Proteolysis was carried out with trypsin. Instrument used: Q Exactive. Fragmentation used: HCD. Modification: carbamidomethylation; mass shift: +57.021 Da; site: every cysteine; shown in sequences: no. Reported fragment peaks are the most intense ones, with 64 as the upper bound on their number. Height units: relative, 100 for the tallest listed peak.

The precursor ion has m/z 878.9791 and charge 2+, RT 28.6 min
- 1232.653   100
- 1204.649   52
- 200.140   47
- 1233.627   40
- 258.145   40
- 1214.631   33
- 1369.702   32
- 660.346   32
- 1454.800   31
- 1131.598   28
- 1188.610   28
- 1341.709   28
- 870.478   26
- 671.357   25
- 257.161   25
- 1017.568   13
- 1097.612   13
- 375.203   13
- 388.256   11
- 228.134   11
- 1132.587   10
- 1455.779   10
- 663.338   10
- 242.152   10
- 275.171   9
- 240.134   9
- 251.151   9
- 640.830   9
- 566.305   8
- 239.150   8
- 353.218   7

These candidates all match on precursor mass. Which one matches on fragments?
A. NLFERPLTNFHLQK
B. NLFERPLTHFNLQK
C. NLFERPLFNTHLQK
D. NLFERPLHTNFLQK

Chosen: C (NLFERPLFNTHLQK). Totals of matched b and y ions: 9 for A, 8 for B, 11 for C and 8 for D.

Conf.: near certain, 99%
Fragment matches: y2 = 275.17, y3 = 388.26, y9 = 1097.61, b2 = 228.13, b3 = 375.20, b5 = 660.35, b7 = 870.48, b9 = 1131.60, b9²⁺ = 566.31, b10 = 1232.65, b11 = 1369.70, y2-H2O = 257.16, y2-NH3 = 258.15, b10-H2O = 1214.63, a2 = 200.14, a10 = 1204.65, a11 = 1341.71, internal LQ = 242.15, internal HL = 251.15